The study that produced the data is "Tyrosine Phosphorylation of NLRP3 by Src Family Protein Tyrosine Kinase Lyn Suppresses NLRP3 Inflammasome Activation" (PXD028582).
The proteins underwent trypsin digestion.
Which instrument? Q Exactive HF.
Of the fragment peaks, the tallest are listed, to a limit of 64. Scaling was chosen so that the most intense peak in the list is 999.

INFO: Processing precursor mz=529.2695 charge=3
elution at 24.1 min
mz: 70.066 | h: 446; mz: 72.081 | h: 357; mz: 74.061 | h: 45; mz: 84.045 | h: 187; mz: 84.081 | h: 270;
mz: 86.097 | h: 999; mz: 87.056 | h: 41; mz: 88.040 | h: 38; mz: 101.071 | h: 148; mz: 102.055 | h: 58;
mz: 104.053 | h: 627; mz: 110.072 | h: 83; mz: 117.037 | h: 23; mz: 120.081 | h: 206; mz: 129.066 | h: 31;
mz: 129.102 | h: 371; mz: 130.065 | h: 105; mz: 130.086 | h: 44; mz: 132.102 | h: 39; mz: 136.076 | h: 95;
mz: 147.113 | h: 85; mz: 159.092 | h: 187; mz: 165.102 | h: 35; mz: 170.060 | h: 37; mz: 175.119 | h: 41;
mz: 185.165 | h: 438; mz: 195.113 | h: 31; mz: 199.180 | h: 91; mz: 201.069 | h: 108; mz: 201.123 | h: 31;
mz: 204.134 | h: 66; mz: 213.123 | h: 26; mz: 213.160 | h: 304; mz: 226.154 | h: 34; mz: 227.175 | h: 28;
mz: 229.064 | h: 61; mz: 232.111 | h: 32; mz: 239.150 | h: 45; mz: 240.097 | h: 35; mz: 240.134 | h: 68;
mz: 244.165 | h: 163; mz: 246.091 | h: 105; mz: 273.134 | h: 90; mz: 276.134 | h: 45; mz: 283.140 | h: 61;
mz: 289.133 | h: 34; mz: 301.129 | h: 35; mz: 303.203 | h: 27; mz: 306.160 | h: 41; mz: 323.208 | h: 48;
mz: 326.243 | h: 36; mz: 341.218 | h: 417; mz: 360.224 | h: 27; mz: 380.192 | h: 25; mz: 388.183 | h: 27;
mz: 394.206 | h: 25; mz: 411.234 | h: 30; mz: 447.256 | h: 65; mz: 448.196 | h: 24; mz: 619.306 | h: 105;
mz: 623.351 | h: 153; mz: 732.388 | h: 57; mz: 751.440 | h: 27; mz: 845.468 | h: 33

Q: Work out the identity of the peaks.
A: y1 +K 147.113; y1++ 74.061; y2 +P 244.165; y3 +P 341.218; y6 +PGQ 623.351; y7 +K 751.440; b2 +MN 246.091; y1-H2O 129.102; y1-NH3 130.086; y2-H2O 226.154; y3-H2O 323.208; b2-NH3 229.064; int. PGQ 283.140; int. PGQP 380.192; int. QKPG 411.234; int. NWF 448.196; P immonium 70.066; Q-NH3 immonium 84.045; K-NH3 immonium 84.081; N immonium 87.056; Q immonium 101.071; M immonium 104.053; F immonium 120.081; W immonium 159.092

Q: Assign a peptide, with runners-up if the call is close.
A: MNWFQQKPGQPPK
Reliability: 0.99
Runners-up: none in contention

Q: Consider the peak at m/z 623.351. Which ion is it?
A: Assignment for m/z 623.351: y6, i.e. the last 6 residues (PGQPPK), charge 1+.

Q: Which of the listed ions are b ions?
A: b2.

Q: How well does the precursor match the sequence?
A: Calculated m/z 529.2696 implies an error of -0.3 ppm.